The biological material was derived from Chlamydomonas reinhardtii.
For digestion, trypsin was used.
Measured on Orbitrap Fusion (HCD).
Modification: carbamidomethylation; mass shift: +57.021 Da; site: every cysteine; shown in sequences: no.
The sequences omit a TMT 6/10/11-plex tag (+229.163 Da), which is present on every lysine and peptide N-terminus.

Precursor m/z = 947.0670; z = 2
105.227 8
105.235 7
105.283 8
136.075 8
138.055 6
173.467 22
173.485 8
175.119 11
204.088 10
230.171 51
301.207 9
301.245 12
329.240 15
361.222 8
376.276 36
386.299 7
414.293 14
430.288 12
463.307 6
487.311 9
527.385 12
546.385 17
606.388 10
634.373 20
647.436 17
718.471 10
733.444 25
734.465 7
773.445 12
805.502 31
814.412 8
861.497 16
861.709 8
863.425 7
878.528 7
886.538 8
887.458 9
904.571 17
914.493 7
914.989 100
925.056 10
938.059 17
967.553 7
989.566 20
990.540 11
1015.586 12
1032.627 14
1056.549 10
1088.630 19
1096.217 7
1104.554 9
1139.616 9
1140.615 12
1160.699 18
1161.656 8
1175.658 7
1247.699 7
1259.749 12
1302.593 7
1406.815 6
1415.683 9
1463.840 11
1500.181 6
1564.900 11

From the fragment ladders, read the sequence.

From precursor m/z 947.0670 and charge 2+, the neutral mass comes to 1892.119 Da.

Start at 19.018 (water plus a proton) and follow the y series from the C-terminus:
y1 376.276: +357.258 = K(+229.16)
y3 546.385: +170.109 = a gap that could be A + V, or G + L/I
y4 647.436: +101.051 = T
y5 718.471: +71.035 = A
y6 805.502: +87.031 = S
y7 904.571: +99.069 = V
y8 1032.627: +128.056 = Q
y9 1160.699: +128.072 = Q
y10 1259.749: +99.050 = V
y11 1406.815: +147.066 = F
y12 1463.840: +57.025 = G
y13 1564.900: +101.060 = T
Delta mass, final y ion to intact peptide (MH+): 328.23 = V with the terminal +229.16

Stepping through the b ions from the N-terminus, beginning from a proton (1.007):
b1 329.240: +328.233 = V with the terminal +229.16
b2 430.288: +101.048 = T
b3 487.311: +57.023 = G
b4 634.373: +147.062 = F
b5 733.444: +99.071 = V
b6 861.497: +128.053 = Q
b7 989.566: +128.069 = Q
b8 1088.630: +99.064 = V
b9 1175.658: +87.028 = S

What the steps support is VTGFVQQVSAT[gap 170.109]K; they leave the rest open.

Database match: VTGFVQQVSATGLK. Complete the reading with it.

Gap 170.109 -> GL (170.106)
Peptide mass: 1892.114 Da (calculated).

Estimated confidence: confident, 99%
Annotation: y1 376.276, y3 546.385, y4 647.436, y5 718.471, y6 805.502, y7 904.571, y8 1032.627, y9 1160.699, y10 1259.749, y11 1406.815, y12 1463.840, y13 1564.900, b1 329.240, b2 430.288, b3 487.311, b4 634.373, b5 733.444, b6 861.497, b7 989.566, b8 1088.630, b9 1175.658, y8-NH3 1015.586, a1 301.245, p-H2O++ 938.059, cleaved tag 230.171